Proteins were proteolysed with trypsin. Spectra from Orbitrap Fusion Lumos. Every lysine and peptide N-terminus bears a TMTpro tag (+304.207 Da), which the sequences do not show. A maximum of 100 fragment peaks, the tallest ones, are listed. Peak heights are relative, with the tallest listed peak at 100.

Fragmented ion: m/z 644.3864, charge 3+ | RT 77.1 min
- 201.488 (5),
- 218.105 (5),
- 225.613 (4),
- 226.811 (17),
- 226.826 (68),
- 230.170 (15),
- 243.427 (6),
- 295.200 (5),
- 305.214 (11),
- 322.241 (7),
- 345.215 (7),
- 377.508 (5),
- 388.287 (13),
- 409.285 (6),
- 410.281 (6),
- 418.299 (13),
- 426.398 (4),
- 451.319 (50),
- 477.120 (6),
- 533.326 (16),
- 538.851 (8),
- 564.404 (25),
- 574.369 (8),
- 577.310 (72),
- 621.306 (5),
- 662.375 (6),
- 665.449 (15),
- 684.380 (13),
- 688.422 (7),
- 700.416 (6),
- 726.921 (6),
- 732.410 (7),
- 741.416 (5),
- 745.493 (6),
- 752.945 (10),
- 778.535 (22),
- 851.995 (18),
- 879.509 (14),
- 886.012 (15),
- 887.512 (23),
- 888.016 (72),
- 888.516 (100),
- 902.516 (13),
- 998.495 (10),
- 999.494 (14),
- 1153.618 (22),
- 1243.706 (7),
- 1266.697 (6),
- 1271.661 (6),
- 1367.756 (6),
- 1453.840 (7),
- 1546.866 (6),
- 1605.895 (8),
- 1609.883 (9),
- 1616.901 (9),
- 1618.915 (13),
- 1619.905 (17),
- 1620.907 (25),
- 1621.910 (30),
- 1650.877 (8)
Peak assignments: 305.214 [cleaved tag], 345.215 [b3 2+], 418.299 [b1], 451.319 [y1], 533.326 [b2], 564.404 [y2], 577.310 [b7 2+], 665.449 [y3], 684.380 [b9 2+], 732.410 [b10-NH3 2+], 778.535 [y4], 1153.618 [b7], 1266.697 [b8], 1367.756 [b9]
Best match: LDRFTTDLTLK
Match probability: 0.99